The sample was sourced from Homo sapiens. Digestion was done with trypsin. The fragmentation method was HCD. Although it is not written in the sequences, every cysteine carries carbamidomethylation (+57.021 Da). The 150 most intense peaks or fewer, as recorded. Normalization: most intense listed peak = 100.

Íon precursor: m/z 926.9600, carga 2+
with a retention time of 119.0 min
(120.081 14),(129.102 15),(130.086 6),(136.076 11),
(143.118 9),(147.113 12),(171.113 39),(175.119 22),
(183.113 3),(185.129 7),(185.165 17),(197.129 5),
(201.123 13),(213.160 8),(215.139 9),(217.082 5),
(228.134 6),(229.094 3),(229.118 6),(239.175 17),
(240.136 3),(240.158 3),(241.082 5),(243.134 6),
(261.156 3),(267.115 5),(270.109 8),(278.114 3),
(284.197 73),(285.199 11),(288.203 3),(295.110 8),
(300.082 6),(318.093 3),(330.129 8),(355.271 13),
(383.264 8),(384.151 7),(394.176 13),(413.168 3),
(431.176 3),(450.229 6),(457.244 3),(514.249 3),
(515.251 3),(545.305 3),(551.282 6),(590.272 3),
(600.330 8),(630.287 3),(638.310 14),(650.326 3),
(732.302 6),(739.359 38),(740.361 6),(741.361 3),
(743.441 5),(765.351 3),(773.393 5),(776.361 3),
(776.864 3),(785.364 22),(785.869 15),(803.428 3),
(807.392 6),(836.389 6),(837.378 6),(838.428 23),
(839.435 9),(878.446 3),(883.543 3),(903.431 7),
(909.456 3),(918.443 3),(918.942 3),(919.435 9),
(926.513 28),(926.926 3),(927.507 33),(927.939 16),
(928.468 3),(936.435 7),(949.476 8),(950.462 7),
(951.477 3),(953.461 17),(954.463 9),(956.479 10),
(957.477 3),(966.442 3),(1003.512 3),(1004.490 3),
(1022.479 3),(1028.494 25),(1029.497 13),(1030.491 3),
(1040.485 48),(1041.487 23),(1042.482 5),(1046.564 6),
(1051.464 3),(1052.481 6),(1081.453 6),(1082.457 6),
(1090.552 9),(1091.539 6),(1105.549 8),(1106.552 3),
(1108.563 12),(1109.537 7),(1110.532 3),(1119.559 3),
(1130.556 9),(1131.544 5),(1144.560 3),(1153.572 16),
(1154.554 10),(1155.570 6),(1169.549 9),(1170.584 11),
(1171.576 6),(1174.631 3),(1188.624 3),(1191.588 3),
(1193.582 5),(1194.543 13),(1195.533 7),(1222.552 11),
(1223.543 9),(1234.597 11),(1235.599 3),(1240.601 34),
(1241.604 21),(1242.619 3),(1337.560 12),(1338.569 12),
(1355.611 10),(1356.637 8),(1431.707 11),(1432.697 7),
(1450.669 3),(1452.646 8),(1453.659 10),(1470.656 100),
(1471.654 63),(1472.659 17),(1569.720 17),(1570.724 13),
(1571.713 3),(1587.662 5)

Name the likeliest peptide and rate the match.
VALVN[Deamidated]DSLSDVTSTTSSR (secure)

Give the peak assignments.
{"175.119": "y1 +R", "450.229": "y4 +TSS", "551.282": "y5 +T", "638.310": "y6 +S", "739.359": "y7 +T", "838.428": "y8 +V", "953.461": "y9 +D", "1040.485": "y10 +S", "1153.572": "y11 +L", "1240.601": "y12 +S", "1470.656": "y14 +N[Deamidated]D", "1569.720": "y15 +V", "785.364": "y15^2", "171.113": "b2 +VA", "284.197": "b3 +L", "383.264": "b4 +V", "936.435": "y9-17", "1022.479": "y10-18", "1452.646": "y14-18", "776.361": "y15-18^2", "143.118": "a2", "355.271": "a4", "918.443": "parent-17^2", "183.113": "SL-18 internal", "185.129": "AL internal", "185.165": "LV-28 internal", "201.123": "SL internal", "213.160": "LV internal", "300.082": "N[Deamidated]DS-18 internal", "318.093": "N[Deamidated]DS internal", "330.129": "VN[Deamidated]D internal", "431.176": "N[Deamidated]DSL internal", "285.199": "b3 13C", "740.361": "y7 13C", "741.361": "y7 13C2", "776.864": "y15-18^2 13C", "785.869": "y15^2 13C", "839.435": "y8 13C", "918.942": "parent-17^2 13C", "954.463": "y9 13C", "1041.487": "y10 13C", "1042.482": "y10 13C2", "1241.604": "y12 13C", "1453.659": "y14-18 13C", "1471.654": "y14 13C", "1472.659": "y14 13C2", "1570.724": "y15 13C"}